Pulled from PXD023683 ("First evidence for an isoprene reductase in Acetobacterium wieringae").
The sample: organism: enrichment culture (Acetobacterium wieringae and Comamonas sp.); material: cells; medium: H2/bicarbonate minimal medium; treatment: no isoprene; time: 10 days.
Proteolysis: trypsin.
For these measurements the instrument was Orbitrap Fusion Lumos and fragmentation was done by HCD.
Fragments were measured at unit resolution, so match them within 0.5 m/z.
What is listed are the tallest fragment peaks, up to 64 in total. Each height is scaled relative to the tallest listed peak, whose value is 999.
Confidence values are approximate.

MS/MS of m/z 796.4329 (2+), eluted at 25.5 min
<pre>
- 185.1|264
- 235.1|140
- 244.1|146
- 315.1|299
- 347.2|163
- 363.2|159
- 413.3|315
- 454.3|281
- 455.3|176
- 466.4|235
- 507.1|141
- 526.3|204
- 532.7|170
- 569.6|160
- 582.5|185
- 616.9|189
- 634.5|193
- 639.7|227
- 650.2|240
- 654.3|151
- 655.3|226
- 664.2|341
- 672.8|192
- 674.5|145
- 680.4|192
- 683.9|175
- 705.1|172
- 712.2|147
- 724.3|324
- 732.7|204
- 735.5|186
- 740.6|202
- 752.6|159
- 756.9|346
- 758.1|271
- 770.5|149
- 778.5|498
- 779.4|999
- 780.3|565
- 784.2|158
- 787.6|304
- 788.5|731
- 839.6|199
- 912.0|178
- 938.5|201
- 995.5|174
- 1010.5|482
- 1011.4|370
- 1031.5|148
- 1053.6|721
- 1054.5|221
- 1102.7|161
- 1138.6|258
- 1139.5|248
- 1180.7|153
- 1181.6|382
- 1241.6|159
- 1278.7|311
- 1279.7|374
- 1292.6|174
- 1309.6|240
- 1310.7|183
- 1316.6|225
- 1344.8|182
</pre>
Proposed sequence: KLLVKPEEEYSEK, 0.99
Elemental formula: C72H118N16O24 | Calculated mass: 1590.8505 Da | Precursor error: +0.5 ppm | Share of listed intensity explained: 19% | Bonds covered: 8 of 12 | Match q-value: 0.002 | Measured neutral mass: 1590.851 Da
Annotated peaks:
* 363.2 = y3
* 454.3 = b4
* 526.3 = y4
* 582.5 = b5
* 655.3 = y5
* 732.7 = y12++
* 784.2 = y6
* 787.6 = precursor-H2O++
* 1010.5 = y8
* 1011.4 = y8 13C
* 1138.6 = y9
* 1316.6 = b11